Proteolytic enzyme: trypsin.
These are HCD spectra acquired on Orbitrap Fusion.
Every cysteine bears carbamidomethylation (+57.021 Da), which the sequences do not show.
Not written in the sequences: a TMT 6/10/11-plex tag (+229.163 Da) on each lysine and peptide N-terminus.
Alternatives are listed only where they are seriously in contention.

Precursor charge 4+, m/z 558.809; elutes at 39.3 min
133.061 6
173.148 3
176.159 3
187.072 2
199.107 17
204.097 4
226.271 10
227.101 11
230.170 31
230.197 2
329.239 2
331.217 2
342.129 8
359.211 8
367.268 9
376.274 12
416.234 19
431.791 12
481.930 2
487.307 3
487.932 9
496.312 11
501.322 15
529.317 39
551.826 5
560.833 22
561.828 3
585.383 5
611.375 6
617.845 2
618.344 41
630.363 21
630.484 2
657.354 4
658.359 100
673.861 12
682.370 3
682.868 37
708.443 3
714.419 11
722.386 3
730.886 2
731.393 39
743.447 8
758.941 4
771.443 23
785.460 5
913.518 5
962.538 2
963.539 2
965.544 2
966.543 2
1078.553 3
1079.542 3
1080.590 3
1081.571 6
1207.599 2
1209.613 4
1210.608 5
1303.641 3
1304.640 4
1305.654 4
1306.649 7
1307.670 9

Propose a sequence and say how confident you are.
EGLELPEDEEEKK
Chance of being right: 99%
Other possibilities: none in contention

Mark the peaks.
376.274 -> y1, 367.268 -> y2^2, 431.791 -> y3^2, 496.312 -> y4^2, 560.833 -> y5^2, 618.344 -> y6^2, 682.868 -> y7^2, 731.393 -> y8^2, 487.932 -> y8^3, 359.211 -> b1, 416.234 -> b2, 529.317 -> b3, 658.359 -> b4, 771.443 -> b5, 487.307 -> y4-18^2, 551.826 -> y5-18^2, 673.861 -> y7-18^2, 722.386 -> y8-18^2, 501.322 -> a3, 630.363 -> a4, 743.447 -> a5, 199.107 -> internal-PE-28, 227.101 -> internal-PE, 342.129 -> internal-PED, 230.170 -> cleaved tag

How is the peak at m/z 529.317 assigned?
At m/z 529.317: b3, corresponding to the first 3 residues (EGL), charge 1+.